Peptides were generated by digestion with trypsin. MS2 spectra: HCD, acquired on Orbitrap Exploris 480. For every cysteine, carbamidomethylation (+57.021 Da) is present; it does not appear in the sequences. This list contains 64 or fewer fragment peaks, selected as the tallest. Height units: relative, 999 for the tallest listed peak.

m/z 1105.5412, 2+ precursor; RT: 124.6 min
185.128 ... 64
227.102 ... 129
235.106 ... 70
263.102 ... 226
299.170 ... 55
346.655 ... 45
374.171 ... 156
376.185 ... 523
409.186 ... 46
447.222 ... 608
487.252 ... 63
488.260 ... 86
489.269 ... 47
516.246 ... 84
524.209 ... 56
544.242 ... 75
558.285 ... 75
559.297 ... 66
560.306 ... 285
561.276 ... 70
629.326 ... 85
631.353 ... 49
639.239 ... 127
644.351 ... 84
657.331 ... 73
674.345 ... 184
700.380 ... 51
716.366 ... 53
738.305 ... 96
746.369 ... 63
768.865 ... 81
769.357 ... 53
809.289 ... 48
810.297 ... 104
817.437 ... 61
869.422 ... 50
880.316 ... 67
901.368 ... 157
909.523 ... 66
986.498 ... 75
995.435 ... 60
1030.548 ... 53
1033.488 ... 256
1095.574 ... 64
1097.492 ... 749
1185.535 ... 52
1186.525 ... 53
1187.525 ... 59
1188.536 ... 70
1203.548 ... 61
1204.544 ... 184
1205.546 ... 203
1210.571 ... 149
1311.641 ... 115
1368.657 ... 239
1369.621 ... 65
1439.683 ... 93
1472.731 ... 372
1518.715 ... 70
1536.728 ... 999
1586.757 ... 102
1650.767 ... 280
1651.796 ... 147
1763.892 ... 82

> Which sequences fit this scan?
{"DFLALNPAGTLPVYVDDSM[+15.9949]R": 0.99}

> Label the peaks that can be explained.
y3 409.186, y4 524.209, y5 639.239, y6 738.305, y7 901.368, y9 1097.492, y10 1210.571, y11 1311.641, y12 1368.657, y13 1439.683, y14 1536.728, y14++ 768.865, y15 1650.767, b2 263.102, b3 376.185, b4 447.222, b5 560.306, b6 674.345, y9-CH4SO 1033.488, y14-CH4SO 1472.731, y14-H2O 1518.715, b6-NH3 657.331, b11-H2O 1095.574, a2 235.106, int LA 185.128, int ALN 299.170

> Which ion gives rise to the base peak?
At m/z 1536.728: y14, corresponding to the last 14 residues (PAGTLPVYVDDSMR), charge 1+.

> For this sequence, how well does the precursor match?
Expected m/z 1105.5435; deviation -2.1 ppm.